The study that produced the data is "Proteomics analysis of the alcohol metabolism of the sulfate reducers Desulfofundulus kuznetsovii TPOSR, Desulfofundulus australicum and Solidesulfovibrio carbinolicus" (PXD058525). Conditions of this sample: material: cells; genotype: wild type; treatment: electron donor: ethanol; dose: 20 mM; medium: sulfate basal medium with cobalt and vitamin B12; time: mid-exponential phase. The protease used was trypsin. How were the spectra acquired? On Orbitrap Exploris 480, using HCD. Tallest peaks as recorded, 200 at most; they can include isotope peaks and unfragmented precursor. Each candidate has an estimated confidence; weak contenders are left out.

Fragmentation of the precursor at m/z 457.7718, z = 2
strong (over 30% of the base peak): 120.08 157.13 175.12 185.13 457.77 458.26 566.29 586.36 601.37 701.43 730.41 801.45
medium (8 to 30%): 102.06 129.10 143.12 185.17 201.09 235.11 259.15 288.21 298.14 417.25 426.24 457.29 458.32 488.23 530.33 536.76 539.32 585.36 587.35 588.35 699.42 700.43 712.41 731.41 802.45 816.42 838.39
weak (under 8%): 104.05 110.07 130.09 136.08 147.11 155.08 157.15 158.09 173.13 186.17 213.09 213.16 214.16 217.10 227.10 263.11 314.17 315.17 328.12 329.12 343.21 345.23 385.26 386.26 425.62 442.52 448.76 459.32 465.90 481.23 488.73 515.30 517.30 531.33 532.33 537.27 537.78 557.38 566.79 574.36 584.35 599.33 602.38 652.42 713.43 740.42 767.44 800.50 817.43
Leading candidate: LAEALELR
Certainty: 0.99
Mods: none | Calculated mass: 913.5233 Da | Precursor mass error: +6.3 ppm | Cleavages seen: 7 of 7 | Neutral mass: 913.529 Da | Order not shown by the fragments: none
Fragment matches: 102.06 (imm(E)); 157.13 (a2); 158.09 (y1-NH3); 175.12 (y1); 185.13 (b2); 288.21 (y2); 314.17 (b3); 417.25 (y3); 448.76 (p-H2O++); 457.77 (p++); 530.33 (y4); 531.33 (y4 iso1); 584.35 (y5-NH3); 601.37 (y5); 602.38 (y5 iso1); 712.41 (y6-H2O); 730.41 (y6); 731.41 (y6 iso1); 740.42 (b7); 801.45 (y7); 802.45 (y7 iso1)